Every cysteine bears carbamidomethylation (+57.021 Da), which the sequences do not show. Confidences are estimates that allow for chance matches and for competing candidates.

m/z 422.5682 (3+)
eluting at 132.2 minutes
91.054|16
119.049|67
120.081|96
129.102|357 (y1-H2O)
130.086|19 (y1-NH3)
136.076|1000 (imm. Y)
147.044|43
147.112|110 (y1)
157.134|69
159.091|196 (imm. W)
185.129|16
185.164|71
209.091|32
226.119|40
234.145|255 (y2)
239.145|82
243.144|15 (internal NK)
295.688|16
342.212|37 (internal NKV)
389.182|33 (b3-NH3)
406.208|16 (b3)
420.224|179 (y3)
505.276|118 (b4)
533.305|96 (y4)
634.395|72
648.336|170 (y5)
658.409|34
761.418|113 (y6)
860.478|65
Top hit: YNKVIDLWSK - very strong, 99%
Modifications: none; Calculated mass: 1264.6816 Da; Precursor error: +0.9 ppm; Share of listed intensity explained: 79%; Backbone bonds with an ion: 7 of 9; Source protein: DNA-directed RNA polymerase subunit beta' (rpoC, Q88QP1); Observed mass: 1264.683 Da

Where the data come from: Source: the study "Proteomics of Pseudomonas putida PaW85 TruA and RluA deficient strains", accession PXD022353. Sample origin: Pseudomonas putida KT2440. Conditions of this sample: strain: PaW85 (KT2440 isogenic); material: whole cells; genotype: truA deletion; medium: M9 glucose + casamino acids; time: mid-log phase. Proteins were subjected to digestion with trypsin. The measurements were made on LTQ Orbitrap XL.